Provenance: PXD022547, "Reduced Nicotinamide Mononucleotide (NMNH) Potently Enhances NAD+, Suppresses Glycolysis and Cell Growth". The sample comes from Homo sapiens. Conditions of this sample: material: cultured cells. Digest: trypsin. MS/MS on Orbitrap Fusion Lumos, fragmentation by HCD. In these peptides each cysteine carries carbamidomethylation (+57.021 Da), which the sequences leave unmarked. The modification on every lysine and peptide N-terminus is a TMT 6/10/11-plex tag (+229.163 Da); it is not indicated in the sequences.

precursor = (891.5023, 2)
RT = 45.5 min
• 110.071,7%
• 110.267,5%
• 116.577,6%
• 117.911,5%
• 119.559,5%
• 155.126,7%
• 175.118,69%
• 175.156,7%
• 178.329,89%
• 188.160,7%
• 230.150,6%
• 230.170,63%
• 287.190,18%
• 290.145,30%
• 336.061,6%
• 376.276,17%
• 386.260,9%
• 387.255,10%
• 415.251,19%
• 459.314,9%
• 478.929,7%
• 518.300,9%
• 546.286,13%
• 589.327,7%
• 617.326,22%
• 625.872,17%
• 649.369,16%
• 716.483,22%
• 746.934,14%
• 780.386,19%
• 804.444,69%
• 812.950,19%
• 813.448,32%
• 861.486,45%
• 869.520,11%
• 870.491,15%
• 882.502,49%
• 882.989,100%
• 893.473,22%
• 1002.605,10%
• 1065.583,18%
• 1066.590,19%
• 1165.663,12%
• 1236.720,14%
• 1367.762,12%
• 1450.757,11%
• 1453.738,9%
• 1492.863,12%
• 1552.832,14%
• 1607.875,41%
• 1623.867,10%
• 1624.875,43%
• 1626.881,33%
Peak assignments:
| m/z | ion |
|---|---|
| 175.12 | y1+ |
| 290.15 | y2+ |
| 1002.61 | y6+ |
| 1165.66 | y7+ |
| 1236.72 | y8+ |
| 1367.76 | y9+ |
| 287.19 | b1+ |
| 415.25 | b2+ |
| 546.29 | b3+ |
| 617.33 | b4+ |
| 780.39 | b5+ |
| 893.47 | b6+ |
| 625.87 | b7++ |
| 1492.86 | b9+ |
| 746.93 | b9++ |
| 1607.88 | b10+ |
| 804.44 | b10++ |
| 387.26 | a2+ |
| 518.30 | a3+ |
| 589.33 | a4+ |
| 882.50 | parent-H2O++ |
| 882.99 | parent-NH3++ |
| 230.17 | whole tag |
Top candidate: GQMAYIKLEDR
Assignment confidence: confident
Other contenders: n/a
Modified residues: only the fixed ones
Chemical formula: C73[13C]8H134N18[15N]2O22S
Monoisotopic mass: 1780.9911 Da
Mass error: -0.6 ppm
Cleavages seen: 9 of 10
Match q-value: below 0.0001
Protein match: Adaptin ear-binding coat-associated protein 2 (NECAP2, Q9NVZ3)
Protein's organism: Homo sapiens
Order not shown by the fragments: L8-E9